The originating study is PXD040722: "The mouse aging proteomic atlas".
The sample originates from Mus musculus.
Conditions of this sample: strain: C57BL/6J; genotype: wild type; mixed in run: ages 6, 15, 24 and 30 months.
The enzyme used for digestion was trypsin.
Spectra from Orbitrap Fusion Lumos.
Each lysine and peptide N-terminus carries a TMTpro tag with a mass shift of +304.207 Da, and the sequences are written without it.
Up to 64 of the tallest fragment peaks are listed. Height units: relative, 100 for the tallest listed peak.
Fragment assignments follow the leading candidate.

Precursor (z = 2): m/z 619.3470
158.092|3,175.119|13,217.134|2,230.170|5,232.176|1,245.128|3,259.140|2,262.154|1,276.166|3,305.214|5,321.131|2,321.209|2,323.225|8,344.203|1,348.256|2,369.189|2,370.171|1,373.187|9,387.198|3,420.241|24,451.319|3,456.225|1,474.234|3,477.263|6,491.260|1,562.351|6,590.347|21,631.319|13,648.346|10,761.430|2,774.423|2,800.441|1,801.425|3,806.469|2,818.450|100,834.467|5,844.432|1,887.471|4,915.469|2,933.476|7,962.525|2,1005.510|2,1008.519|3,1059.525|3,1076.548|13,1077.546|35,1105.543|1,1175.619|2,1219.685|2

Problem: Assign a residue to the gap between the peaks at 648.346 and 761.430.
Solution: The two peaks differ by 113.084; this matches leucine or isoleucine (L/I), residue mass 113.084.

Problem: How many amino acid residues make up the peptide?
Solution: 8 residues long.

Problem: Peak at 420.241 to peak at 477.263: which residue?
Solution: The spacing of 57.022 matches glycine (G), whose residue mass is 57.021.

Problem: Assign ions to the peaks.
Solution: y(1)-17 158.09, y(1) 175.12, int PF-28 217.13, int PF 245.13, y(2)-17 259.14, y(2) 276.17, tag ion 305.21, int PFQ 373.19, y(3)-17 387.20, b(1) 420.24, int PFQT 474.23, b(2) 477.26, a(3) 562.35, b(3) 590.35, y(5)-17 631.32, y(5) 648.35, y(6) 761.43, y(7)-18 800.44, y(7)-17 801.43, a(5) 806.47, y(7) 818.45, b(5) 834.47, b(6) 962.53

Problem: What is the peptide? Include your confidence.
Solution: {"N(+0.98)GIPFQTR": "99%"}

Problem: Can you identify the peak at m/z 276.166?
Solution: m/z 276.166 is labelled y(2), which refers to the last 2 residues (TR), charge 1+.

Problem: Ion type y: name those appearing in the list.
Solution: y1, y2, y5, y6 and y7.

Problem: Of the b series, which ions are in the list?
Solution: b1, b2, b3, b5 and b6.

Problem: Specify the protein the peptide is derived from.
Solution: Glutathione S-transferase theta-2 (Gstt2, Q61133), residues 24 to 31.